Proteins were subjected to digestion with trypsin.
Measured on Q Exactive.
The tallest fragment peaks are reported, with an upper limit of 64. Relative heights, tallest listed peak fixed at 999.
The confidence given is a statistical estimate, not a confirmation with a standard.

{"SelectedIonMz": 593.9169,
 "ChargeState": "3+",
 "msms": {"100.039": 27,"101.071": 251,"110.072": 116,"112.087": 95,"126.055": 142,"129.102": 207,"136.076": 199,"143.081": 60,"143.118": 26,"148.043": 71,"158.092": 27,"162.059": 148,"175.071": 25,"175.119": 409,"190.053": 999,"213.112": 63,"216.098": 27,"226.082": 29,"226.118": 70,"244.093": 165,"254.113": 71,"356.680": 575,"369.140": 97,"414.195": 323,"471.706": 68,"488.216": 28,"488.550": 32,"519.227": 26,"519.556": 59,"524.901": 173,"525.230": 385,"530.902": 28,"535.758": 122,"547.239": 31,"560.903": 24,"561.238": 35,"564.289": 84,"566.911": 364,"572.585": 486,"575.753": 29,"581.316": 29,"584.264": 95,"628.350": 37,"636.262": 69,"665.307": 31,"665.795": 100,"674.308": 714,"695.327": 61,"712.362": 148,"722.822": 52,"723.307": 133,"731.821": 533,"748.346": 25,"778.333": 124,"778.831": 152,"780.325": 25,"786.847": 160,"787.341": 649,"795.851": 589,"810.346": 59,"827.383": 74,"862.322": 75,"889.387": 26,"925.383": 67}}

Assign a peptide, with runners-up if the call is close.
(+42.01)-M(+15.99)QDYNKDDMSYRR [0.99]

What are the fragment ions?
101.07 = imm Q, 112.09 = imm R-NH3, 136.08 = imm Y, 158.09 = y1-NH3, 162.06 = a1, 175.12 = y1, 190.05 = b1, 216.10 = int(QD-CO), 244.09 = int(QD), 254.11 = b2-CH4SO, 356.68 = y5 2+, 369.14 = b3-CH4SO, 414.20 = y6 2+, 471.71 = y7 2+, 488.22 = y11 3+, 488.55 = y11 3+ iso1, 530.90 = y12 3+, 535.76 = y8 2+, 564.29 = y4-NH3, 572.59 = prec-CH4SO 3+, 581.32 = y4, 584.26 = y9-NH3 2+, 665.31 = y10-H2O 2+, 665.80 = y10-NH3 2+, 674.31 = y10 2+, 695.33 = y5-NH3, 712.36 = y5, 722.82 = y11-H2O 2+, 723.31 = y11-NH3 2+, 731.82 = y11 2+, 786.85 = y12-H2O 2+, 787.34 = y12-NH3 2+, 795.85 = y12 2+, 810.35 = y6-NH3, 827.38 = y6, 925.38 = y7-NH3